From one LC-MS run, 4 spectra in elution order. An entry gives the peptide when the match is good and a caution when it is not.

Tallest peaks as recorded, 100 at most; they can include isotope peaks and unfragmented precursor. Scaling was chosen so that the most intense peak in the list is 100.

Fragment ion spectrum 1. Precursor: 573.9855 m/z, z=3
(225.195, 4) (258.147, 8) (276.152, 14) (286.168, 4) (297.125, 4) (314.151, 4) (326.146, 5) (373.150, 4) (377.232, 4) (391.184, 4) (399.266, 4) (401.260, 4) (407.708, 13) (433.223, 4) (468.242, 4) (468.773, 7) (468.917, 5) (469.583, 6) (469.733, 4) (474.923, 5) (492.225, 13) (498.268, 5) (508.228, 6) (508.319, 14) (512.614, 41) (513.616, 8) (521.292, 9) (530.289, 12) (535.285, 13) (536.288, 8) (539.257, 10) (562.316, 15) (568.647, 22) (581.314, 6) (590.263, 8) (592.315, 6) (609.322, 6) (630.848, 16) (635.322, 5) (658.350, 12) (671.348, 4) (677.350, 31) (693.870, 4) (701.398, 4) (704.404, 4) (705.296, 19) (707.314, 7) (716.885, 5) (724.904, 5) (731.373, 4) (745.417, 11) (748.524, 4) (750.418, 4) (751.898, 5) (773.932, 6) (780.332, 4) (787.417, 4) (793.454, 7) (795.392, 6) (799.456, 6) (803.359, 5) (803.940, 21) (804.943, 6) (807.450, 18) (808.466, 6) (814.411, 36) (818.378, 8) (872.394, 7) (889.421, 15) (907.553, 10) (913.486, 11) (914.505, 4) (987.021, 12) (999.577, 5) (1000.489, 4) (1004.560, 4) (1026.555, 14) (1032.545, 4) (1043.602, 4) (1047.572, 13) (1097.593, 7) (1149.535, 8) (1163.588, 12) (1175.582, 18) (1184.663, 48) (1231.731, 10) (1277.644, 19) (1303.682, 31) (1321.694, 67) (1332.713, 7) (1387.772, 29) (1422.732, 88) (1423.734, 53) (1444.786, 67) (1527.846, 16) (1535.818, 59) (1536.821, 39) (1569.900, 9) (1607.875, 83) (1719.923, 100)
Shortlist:
1) LALTHSALVHK[+57.0215]TDEK 0.90
Monoisotopic mass: 1718.9315 Da | Cleavages seen: 13 of 14 | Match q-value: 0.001 | Protein's organism: Flavobacterium johnsoniae | Observed mass: 1718.935 Da
Interpreted peaks: y2-H2O (258.147); y2 (276.152); int(THS) (326.146); y3 (391.184); b4 (399.266); y6^2 (407.708); y4 (492.225); y13^3 (512.614); y14^3 (536.288); int(HK[+57.0215]TD) (539.257); y5 (677.350); b14^2 (787.417); y14^2 (803.940); y6 (814.411); y7 (913.486); y8 (1026.555); b10 (1043.602); y9 (1097.593); y11-H2O (1303.682); y11 (1321.694); y12 (1422.732); y12 13C (1423.734); b13 (1444.786); y13 (1535.818); y13 13C (1536.821)

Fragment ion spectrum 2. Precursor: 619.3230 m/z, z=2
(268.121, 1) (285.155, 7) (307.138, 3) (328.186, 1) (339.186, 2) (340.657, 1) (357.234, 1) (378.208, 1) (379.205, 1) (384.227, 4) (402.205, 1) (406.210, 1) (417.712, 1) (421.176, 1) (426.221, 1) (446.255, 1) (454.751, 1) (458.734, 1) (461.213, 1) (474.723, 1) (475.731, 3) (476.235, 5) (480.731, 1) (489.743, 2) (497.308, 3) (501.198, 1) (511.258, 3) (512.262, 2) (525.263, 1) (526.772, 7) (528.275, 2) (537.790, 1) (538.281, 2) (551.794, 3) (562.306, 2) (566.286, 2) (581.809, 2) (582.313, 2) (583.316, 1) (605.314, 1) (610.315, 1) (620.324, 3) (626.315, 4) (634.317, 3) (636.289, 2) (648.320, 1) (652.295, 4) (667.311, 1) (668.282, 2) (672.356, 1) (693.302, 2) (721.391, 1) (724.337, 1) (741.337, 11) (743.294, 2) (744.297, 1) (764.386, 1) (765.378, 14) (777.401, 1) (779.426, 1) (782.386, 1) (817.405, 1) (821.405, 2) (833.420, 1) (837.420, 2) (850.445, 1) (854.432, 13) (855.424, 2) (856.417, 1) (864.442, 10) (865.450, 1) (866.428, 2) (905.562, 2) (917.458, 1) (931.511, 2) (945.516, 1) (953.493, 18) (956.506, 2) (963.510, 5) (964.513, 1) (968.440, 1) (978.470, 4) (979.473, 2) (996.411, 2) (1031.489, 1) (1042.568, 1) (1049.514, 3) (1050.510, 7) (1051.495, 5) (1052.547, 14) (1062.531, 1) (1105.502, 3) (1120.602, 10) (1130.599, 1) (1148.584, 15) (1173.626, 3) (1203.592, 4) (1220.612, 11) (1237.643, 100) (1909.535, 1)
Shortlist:
1) GQVVIDKSEAVA and a sodium ion in place of a proton (+21.982 Da), position not fixed by the fragments 0.90
Protein's organism: Flavobacterium johnsoniae | Observed mass: 1236.631 Da
Interpreted peaks: b3 (285.155); int(VID) (328.186); b4 (384.227); b9-H2O^2 (480.731); b9^2 (489.743); b5 (497.308); b10^2 (525.263); y10^2 (526.772); b11-NH3^2 (566.286); y11-H2O^2 (581.809); y11-H2O^2 13C (582.313); precursor-H2O^2 (610.315); y6 (626.315); y7 (741.337); y8 (854.432); y9 (953.493); b9 (978.470); b9 13C (979.473); b10 (1049.514); y10 (1052.547); b11-H2O (1130.599); b11 (1148.584); precursor (1237.643)

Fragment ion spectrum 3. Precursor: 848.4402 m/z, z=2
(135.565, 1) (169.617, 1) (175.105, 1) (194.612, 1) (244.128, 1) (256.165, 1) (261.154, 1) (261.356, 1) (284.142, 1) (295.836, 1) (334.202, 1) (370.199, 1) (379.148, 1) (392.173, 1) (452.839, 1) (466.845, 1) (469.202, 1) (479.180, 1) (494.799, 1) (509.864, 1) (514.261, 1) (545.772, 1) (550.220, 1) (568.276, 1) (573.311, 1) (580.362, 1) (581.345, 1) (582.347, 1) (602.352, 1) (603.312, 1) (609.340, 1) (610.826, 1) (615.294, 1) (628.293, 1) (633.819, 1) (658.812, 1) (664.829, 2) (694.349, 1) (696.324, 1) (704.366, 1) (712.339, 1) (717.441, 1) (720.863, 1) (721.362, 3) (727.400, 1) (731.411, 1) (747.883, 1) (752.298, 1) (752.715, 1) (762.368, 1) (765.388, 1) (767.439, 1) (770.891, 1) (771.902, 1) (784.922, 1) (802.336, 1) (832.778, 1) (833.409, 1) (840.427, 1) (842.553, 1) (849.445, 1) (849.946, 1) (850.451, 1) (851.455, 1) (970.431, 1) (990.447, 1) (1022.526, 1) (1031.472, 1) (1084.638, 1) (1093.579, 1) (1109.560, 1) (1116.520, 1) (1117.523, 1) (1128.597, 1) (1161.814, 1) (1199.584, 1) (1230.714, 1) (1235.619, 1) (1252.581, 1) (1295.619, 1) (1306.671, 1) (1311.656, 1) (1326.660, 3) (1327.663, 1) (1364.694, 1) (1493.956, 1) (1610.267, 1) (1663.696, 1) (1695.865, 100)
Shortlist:
1) GVVNPISVSFAGVDANK, carrying a sodium ion in place of a proton (+21.982 Da) at an undetermined site 0.40
Observed mass: 1694.866 Da
Interpreted peaks: y2-NH3 (244.128); b3 (256.165); y2 (261.154); y4 (469.202); y5 (568.276); y7 (696.324); y14-NH3^2 (712.339); y14^2 (720.863); y11 (1116.520); y11 13C (1117.523); b12 (1128.597); y13 (1326.660); y13 13C (1327.663); b14 (1364.694); precursor (1695.865)

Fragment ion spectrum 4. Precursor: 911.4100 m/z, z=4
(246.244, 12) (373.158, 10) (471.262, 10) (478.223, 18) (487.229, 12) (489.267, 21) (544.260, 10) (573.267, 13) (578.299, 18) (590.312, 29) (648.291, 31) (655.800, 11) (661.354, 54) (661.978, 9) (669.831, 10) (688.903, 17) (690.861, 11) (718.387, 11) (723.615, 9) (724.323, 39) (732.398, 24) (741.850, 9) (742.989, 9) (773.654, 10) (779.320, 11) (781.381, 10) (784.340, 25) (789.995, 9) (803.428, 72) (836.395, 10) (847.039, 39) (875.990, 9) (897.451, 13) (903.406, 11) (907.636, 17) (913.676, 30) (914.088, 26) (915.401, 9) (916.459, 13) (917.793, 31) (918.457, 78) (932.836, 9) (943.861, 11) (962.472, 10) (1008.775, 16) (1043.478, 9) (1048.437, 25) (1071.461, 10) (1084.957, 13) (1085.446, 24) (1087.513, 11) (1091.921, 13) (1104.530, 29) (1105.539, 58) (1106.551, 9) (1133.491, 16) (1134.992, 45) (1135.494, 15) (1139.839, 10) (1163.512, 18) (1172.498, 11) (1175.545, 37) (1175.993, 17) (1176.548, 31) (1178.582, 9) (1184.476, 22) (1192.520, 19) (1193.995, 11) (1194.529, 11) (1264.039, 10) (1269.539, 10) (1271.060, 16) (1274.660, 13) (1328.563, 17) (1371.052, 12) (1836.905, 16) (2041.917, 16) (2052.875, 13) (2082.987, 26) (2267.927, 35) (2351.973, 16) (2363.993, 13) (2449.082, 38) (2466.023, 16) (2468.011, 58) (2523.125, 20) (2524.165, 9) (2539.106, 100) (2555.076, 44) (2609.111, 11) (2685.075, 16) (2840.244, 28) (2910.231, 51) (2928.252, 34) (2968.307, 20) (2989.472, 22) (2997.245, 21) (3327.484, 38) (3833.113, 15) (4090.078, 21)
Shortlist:
1) TAAAYVDPNFPENNSDPVNNVTVAWDAAATNEVK with a calcium ion in place of two protons (+37.947 Da); the site is not settled 0.40
Observed mass: 3641.611 Da
Interpreted peaks: y4-H2O (471.262); b5 (478.223); y4 (489.267); y10-NH3^2 (544.260); y5 (590.312); y6 (661.354); y7 (732.398); y8 (803.428); b9 (903.406); y9 (918.457); y10-NH3 (1087.513); y10 (1104.530); y12 (1274.660); y20-H2O (2082.987); b21 (2267.927); b22-NH3 (2351.973); b24 (2539.106); b26 (2840.244)

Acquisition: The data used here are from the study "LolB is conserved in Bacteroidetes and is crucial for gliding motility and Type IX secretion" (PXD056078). The sample is from Flavobacterium johnsoniae. Proteins were subjected to digestion with trypsin. Which instrument? timsTOF Pro.